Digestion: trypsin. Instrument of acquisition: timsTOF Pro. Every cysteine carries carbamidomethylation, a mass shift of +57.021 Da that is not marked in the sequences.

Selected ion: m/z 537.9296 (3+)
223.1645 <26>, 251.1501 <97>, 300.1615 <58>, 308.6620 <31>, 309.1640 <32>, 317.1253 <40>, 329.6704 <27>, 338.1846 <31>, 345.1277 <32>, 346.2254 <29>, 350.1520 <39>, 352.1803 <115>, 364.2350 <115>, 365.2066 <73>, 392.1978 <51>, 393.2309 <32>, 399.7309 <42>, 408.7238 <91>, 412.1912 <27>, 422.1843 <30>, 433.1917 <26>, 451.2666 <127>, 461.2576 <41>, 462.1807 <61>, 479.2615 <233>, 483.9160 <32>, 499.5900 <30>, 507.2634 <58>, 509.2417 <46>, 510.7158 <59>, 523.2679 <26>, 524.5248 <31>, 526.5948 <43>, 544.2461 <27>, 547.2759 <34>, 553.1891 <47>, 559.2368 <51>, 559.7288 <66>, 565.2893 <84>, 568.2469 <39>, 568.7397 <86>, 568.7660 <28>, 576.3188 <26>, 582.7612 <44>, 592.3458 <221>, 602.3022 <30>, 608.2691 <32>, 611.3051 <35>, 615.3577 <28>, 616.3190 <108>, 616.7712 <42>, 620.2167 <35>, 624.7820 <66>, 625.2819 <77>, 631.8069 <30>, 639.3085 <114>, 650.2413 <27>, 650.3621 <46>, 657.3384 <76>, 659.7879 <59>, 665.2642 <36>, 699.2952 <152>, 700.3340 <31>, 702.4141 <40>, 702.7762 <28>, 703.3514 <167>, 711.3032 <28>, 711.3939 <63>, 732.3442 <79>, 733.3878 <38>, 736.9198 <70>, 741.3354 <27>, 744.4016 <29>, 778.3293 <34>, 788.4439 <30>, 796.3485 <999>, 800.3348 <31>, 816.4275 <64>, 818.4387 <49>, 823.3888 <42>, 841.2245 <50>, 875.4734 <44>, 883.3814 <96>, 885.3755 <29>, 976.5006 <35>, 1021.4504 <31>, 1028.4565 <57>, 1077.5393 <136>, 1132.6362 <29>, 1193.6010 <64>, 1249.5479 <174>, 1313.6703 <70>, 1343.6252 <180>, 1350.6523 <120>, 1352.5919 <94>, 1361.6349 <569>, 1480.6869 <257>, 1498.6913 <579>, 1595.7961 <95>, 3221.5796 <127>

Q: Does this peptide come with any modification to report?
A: Modifications to report: none.

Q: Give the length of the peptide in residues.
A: Residues: 14.

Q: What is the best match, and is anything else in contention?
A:
  IHLIDHSPCFGMGK (near certain)

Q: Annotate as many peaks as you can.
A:
251.1501: b2
346.2254: b3-H2O
350.1520: y6++
364.2350: b3
365.2066: b6++
392.1978: y4
408.7238: b7++
433.1917: y8-H2O++
462.1807: int. PCFG
479.2615: int. HLID
559.2368: y10-H2O++
559.7288: y10-NH3++
592.3458: b5
624.7820: y11++
625.2819: y11++ isotope
639.3085: b11++
650.2413: int. PCFGMG
699.2952: y6
711.3939: b6-H2O
741.3354: y13-NH3++
796.3485: y7
883.3814: y8
1343.6252: y12-H2O
1361.6349: y12
1480.6869: y13-H2O
1498.6913: y13